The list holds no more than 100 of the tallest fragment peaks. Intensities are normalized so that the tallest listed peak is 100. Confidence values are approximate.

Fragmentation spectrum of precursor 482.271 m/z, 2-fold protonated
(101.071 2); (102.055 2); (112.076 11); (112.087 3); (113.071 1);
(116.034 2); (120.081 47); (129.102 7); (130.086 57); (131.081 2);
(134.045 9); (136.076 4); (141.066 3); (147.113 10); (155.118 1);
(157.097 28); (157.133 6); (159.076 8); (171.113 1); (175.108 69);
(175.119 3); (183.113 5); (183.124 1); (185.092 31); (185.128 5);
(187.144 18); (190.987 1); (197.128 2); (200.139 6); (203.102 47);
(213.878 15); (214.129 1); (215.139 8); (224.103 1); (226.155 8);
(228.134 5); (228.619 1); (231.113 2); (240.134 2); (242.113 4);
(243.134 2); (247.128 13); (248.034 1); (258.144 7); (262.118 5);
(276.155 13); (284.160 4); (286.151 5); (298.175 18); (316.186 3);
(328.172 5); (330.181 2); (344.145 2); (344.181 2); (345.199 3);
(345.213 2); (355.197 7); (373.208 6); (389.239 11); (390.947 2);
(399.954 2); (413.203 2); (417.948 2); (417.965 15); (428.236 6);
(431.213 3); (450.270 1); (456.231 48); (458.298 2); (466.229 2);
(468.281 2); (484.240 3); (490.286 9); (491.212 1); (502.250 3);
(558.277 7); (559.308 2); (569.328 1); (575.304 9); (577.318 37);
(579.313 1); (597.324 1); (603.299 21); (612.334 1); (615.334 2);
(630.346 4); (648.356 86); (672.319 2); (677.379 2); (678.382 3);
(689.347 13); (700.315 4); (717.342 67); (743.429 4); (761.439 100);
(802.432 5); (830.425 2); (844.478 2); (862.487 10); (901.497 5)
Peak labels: 147.113 is y1 +K | 276.155 is y2 +E | 389.239 is y3 +L | 490.286 is y4 +T | 577.318 is y5 +S | 648.356 is y6 +A | 761.439 is y7 +L | 862.487 is y8 +T | 203.102 is b2 +TT | 316.186 is b3 +L | 575.304 is b6 +AST | 129.102 is y1-H2O | 130.086 is y1-NH3 | 258.144 is y2-H2O | 559.308 is y5-H2O | 630.346 is y6-H2O | 743.429 is y7-H2O | 844.478 is y8-H2O | 185.092 is b2-H2O | 298.175 is b3-H2O | 175.108 is a2 | 131.081 is internal AS-CO | 141.066 is internal AS-H2O | 157.133 is internal LA-CO | 159.076 is internal AS | 185.128 is internal LA | 187.144 is internal TL-CO | 197.128 is internal TL-H2O | 215.139 is internal TL | 243.134 is internal LE | 344.181 is internal TLE | 373.208 is internal TLAS | 431.213 is internal STLE | 102.055 is Imm-E
Peptide matches:
1. TTLASTLEK 99%
Chemical formula: C41H74N10O16; Calculated mass: 962.5284 Da; Bond coverage: 8 of 8; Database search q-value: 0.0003; Source protein: Thioredoxin (trxA, P52231)

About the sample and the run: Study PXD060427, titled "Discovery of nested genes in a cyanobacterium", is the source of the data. Material from Synechocystis sp. PCC 6803 was analysed. The study combined ribosome profiling and deep proteomics to identify nested genes in the cyanobacterium Synechocystis sp. PCC 6803. FLAG-tagged proteins, including nested-gene products and their host-gene products, with sfGFP-FLAG as control, were expressed from a rhamnose-inducible plasmid and subjected to anti-FLAG co-immunoprecipitation in triplicate. Conditions of this sample: strain: PCC 6803 wild type; material: cells; genotype: wild type carrying rhamnose-inducible FLAG-tagged protein plasmid; medium: CD medium, high-density cultivation; time: 24 h after rhamnose induction; extract: anti-FLAG co-immunoprecipitation eluate. The protease used was trypsin. The instrument used was Q Exactive HF. Fragment peaks have been charge-reduced to 1+ wherever their charge could be determined.